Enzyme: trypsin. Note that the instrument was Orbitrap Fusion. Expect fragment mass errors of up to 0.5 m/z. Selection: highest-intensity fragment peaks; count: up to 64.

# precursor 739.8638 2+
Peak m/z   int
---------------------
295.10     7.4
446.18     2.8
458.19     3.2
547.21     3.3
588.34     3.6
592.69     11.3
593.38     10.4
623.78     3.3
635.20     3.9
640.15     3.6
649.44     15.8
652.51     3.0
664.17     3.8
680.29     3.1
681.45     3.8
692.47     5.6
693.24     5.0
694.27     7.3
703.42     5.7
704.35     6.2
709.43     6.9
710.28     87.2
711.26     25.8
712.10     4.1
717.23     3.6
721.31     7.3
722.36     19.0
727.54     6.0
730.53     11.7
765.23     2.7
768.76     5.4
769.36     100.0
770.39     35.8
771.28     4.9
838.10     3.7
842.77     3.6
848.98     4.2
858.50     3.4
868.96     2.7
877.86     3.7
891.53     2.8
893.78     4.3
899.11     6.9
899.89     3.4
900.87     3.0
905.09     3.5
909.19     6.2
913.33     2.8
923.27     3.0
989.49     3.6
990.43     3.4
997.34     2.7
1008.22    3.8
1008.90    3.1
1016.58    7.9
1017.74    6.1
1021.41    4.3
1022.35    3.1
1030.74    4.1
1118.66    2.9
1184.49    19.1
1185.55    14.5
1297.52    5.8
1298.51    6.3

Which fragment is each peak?
y(2) at 295.10 | y(3) at 458.19 | y(6) at 769.36 | y(8) at 989.49 | b(5) at 547.21 | b(6) at 710.28 | b(9) at 1021.41 | b(10) at 1184.49 | b(11) at 1297.52 | parent-H2O++ at 730.53 | b(6) iso1 at 711.26 | y(6) iso1 at 770.39 | b(9) iso1 at 1022.35 | b(10) iso1 at 1185.55

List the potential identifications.
  FDVQGYPTLYLY - 99%

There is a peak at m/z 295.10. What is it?
Peak at m/z 295.10, assigned y(2): the last 2 residues (LY), charge 1+.

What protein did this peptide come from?
Protein disulfide-isomerase (KP509_04G023900, A0A8T2UR69), residues 446 to 457 (other genes whose proteins hold it: 1).

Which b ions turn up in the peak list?
b5, b6, b9, b10 and b11.

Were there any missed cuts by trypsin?
There are none.